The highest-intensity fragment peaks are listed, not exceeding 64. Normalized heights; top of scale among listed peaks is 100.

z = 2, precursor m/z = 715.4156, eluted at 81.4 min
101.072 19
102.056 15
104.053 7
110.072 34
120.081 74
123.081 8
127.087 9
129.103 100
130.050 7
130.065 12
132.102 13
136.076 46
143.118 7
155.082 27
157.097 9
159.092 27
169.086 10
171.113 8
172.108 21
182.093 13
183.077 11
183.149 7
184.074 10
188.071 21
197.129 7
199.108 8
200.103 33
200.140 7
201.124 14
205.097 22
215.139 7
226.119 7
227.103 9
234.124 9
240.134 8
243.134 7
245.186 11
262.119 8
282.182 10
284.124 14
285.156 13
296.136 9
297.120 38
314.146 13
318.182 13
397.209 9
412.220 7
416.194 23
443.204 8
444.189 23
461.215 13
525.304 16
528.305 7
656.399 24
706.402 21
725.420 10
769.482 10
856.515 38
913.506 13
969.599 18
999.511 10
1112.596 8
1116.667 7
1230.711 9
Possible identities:
1. QANFISIKGPELL [very likely, 90%]
Molecular formula: C66H108N16O19
Error: +13.3 ppm
Protein: Transitional endoplasmic reticulum ATPase (Vcp, Q01853)
Protein positions: 536-548
Species: Mus musculus
Measured neutral mass: 1428.817 Da
Ion assignments: 120.081 (immonium F), 297.120 (b3-NH3), 856.515 (y8), 200.103 (b2), 155.082 (int(GP)), 656.399 (y6), 444.189 (b4-NH3), 172.108 (a2), 706.402 (precursor-H2O^2), 101.072 (a1), 969.599 (y9), 102.056 (immonium E), 201.124 (int(IS)), 284.124 (int(GPE)), 314.146 (b3), 132.102 (y1), 182.093 (b2-H2O), 461.215 (b4), 183.077 (b2-NH3), 245.186 (y2), 769.482 (y7), 1230.711 (y11), 227.103 (int(PE)), 397.209 (int(GPEL)), 234.124 (int(NF-CO)), 296.136 (b3-H2O), 127.087 (int(GP-CO)), 443.204 (b4-H2O), 262.119 (int(NF)), 199.108 (int(PE-CO)), 215.139 (int(EL-CO)), 528.305 (y5), 1116.667 (y10), 243.134 (int(EL)), 412.220 (int(KGPE))

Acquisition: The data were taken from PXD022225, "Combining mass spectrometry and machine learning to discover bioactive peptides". Sample organism: Mus musculus. Measurement was carried out with no protease digestion. Acquired with HCD fragmentation.